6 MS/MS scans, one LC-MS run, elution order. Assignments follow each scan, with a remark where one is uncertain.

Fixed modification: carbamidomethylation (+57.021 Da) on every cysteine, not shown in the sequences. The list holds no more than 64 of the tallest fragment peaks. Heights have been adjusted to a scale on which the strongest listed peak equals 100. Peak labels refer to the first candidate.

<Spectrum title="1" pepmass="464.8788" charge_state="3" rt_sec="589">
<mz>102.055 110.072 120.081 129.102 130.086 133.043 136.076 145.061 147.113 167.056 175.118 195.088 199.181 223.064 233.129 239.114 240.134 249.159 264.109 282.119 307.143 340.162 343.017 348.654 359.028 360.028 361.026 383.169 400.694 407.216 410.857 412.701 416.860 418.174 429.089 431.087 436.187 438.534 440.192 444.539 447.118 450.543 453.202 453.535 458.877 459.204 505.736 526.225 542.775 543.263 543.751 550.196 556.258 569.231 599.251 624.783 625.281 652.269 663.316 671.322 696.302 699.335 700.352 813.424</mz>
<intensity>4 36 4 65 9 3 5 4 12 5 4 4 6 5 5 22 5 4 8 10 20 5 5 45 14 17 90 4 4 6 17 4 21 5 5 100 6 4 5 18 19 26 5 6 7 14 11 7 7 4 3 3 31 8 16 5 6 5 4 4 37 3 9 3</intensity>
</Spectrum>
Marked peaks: y1 = 147.113; y2 = 307.143; y3 = 436.187; y4 = 599.251; y5 = 696.302; y5^2+ = 348.654; y6^2+ = 412.701; y8^2+ = 505.736; y9^2+ = 556.258; y10^2+ = 624.783; y10^3+ = 416.860; b1 = 145.061; b2 = 282.119; b3 = 383.169; b4 = 440.192; b5 = 569.231; b9^2+ = 543.751; y1-H2O = 129.102; y1-NH3 = 130.086; y3-H2O = 418.174; b2-H2O = 264.109; b6-H2O^2+ = 340.162; p-H2O^3+ = 458.877; p-NH3^3+ = 459.204; int PYEC = 550.196; imm. E = 102.055; imm. H = 110.072; imm. C(cam) = 133.043; imm. Y = 136.076; y10^2+ isotope = 625.281
Sequence: [Carbamyl]-THTGEKPYECK (secure, 99%)
Cleavages seen: 10 of 10

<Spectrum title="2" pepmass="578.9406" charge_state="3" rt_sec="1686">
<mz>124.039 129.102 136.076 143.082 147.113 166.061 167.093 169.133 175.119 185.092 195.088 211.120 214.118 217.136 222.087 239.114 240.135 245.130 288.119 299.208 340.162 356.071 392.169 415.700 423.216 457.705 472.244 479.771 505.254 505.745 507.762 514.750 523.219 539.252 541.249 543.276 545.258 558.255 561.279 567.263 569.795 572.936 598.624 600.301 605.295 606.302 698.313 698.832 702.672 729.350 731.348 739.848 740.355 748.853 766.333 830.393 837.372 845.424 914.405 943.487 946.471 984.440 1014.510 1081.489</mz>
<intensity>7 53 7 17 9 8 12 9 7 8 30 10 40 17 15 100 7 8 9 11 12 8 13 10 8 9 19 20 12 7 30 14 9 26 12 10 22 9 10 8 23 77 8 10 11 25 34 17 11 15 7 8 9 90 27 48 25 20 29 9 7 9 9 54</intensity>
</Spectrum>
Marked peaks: y1 = 175.119; y3 = 392.169; y4 = 505.254; y5 = 606.302; y6 = 766.333; y7 = 837.372; y8 = 984.440; y9 = 1081.489; y9^2+ = 541.249; y10^2+ = 605.295; y13^2+ = 748.853; y14^3+ = 545.258; b2 = 239.114; b3 = 340.162; y13-H2O^2+ = 739.848; a2 = 211.120; p-H2O^3+ = 572.936; int TGE = 288.119; y13-H2O^2+ isotope = 740.355
Sequence: THTGEKPFACTICGR (secure, 99%)
Cleavages seen: 12 of 14; Protein match: Sal-like protein 1 (SALL1, Q9NSC2)

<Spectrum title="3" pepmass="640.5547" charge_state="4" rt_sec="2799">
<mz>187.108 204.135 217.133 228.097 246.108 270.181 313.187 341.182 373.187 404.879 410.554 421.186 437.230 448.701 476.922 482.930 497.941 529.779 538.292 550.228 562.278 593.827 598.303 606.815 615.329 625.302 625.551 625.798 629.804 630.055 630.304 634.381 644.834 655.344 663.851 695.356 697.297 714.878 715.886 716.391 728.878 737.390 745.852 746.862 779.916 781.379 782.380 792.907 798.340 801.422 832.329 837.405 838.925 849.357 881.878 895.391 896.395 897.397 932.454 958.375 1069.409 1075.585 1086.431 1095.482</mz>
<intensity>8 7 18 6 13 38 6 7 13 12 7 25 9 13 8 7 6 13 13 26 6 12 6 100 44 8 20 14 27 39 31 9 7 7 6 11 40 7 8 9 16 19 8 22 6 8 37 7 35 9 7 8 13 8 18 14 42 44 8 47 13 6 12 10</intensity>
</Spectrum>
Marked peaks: y2 = 204.135; y4 = 421.186; y5 = 550.228; y6 = 697.297; y7 = 798.340; y8 = 958.375; y9 = 1086.431; b5 = 634.381; b9^2+ = 529.779; b10^2+ = 615.329; b10^3+ = 410.554; b11^2+ = 663.851; b12^2+ = 737.390; b13^2+ = 801.422; y2-NH3 = 187.108; y9-NH3 = 1069.409; b10-NH3^2+ = 606.815; b11-NH3^2+ = 655.344; b12-NH3^2+ = 728.878; b13-NH3^2+ = 792.907; int PFQ = 373.187
Sequence: RHQLVHTGEK[Carbamyl]PFQCTFEGCGK (favoured, 80%); alternatively [Carbamyl]-RHQLVHTGEKPFQCTFEGCGK (outside chance, 20%)

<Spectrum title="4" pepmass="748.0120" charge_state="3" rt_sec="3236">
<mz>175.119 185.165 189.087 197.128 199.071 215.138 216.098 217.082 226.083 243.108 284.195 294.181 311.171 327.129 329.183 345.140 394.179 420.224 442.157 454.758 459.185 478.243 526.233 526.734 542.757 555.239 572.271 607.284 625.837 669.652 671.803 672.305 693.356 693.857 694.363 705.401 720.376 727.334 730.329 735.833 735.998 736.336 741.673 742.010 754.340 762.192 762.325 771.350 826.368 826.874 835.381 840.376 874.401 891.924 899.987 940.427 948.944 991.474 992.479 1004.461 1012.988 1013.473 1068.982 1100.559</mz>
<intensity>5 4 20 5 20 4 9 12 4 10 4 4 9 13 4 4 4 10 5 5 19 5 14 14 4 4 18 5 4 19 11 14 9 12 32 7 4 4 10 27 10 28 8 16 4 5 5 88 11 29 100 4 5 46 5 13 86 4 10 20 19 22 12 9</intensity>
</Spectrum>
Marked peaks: y1 = 175.119; y7^2+ = 478.243; y8^2+ = 542.757; y9^2+ = 607.284; y10^2+ = 671.803; y11^2+ = 735.833; y13^2+ = 835.381; y14^2+ = 891.924; y15^2+ = 948.944; y16^2+ = 1012.988; b2 = 217.082; b3 = 345.140; b4 = 459.185; b5 = 572.271; y13-H2O^2+ = 826.368; y13-NH3^2+ = 826.874; y15-NH3^2+ = 940.427; y16-NH3^2+ = 1004.461; b2-H2O = 199.071; b3-H2O = 327.129; b4-NH3 = 442.157; b5-NH3 = 555.239; b7-NH3 = 754.340; a2 = 189.087; p-H2O^3+ = 741.673; p-NH3^3+ = 742.010; int QN = 243.108; y10^2+ isotope = 672.305; y11^2+ isotope = 736.336
Sequence: DTQNLQAQEEEREFYNAR selected as M+1 (probable, 90%)
Cleavages seen: 10 of 17; Protein match: Smad nuclear-interacting protein 1 (SNIP1, Q8TAD8)

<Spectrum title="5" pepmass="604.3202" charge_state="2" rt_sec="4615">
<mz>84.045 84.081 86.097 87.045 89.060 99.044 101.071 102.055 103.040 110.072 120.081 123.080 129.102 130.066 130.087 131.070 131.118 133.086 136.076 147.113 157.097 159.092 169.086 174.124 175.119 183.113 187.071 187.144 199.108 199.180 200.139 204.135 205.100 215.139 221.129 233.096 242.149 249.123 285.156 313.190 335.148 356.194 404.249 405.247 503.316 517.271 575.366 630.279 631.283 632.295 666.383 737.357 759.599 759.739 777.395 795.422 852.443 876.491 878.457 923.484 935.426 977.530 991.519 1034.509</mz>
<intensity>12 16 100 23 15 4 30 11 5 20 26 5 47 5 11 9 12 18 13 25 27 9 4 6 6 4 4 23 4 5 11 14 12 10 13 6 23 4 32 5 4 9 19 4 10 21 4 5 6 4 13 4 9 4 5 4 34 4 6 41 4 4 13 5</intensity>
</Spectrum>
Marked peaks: y1 = 147.113; y2 = 204.135; y4 = 404.249; y5 = 503.316; y6 = 666.383; y7 = 795.422; y8 = 852.443; y9 = 923.484; b1 = 157.097; b2 = 285.156; b3 = 356.194; y1-NH3 = 130.087; y10-NH3 = 1034.509; y10-H2O^2+ = 517.271; a1 = 129.102; int GE = 187.071; imm. E-H2O = 84.045; imm. K-NH3 = 84.081; imm. L/I = 86.097; imm. Q = 101.071; imm. E = 102.055; imm. Y = 136.076
Sequence: [Carbamyl]-LQAGEYVSLGK (secure, 99%)
Cleavages seen: 9 of 10

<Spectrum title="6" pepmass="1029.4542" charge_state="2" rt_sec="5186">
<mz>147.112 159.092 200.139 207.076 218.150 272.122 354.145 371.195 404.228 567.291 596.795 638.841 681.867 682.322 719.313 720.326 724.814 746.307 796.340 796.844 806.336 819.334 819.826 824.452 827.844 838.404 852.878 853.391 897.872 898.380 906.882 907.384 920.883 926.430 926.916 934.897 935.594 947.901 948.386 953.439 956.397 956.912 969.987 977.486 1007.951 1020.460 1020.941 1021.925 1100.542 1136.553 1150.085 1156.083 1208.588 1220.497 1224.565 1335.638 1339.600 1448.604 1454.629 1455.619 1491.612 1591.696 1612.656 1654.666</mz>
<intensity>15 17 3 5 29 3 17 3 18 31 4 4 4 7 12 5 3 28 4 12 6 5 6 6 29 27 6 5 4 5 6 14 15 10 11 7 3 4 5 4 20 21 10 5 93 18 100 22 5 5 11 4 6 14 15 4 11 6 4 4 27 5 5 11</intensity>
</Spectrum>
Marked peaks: y1 = 147.112; y2 = 218.150; y3 = 404.228; y4 = 567.291; y5 = 682.322; y7 = 838.404; y8 = 953.439; y10 = 1224.565; y11 = 1339.600; y12 = 1454.629; y13 = 1591.696; y13^2+ = 796.340; y14^2+ = 852.878; y15^2+ = 926.430; b1 = 207.076; b2 = 354.145; b5 = 719.313; b9 = 1220.497; b12 = 1491.612; b12^2+ = 746.307; b13 = 1654.666; b13^2+ = 827.844; b14^2+ = 920.883; b15^2+ = 956.397; y2-H2O = 200.139; b13-NH3^2+ = 819.334; b15-NH3^2+ = 947.901; p-H2O^2+ = 1020.460; p-NH3^2+ = 1020.941; int DGV = 272.122; imm. W = 159.092
Sequence: [Carbamyl]-YFLHDDRDDGVDYWAK (secure, 99%)
Cleavages seen: 13 of 15; Protein match: Bcl-2-associated transcription factor 1 (BCLAF1, Q9NYF8)

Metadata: The specimen is from Homo sapiens. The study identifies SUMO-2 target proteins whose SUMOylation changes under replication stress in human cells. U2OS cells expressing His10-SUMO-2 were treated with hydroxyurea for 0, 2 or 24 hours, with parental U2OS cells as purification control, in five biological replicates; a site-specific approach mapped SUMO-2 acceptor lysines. The sample: strain: U2OS; treatment: hydroxyurea; time: 24 h; extract: His10-SUMO-2 conjugate purification (denaturing). The digest was prepared with trypsin. The method of fragmentation was HCD.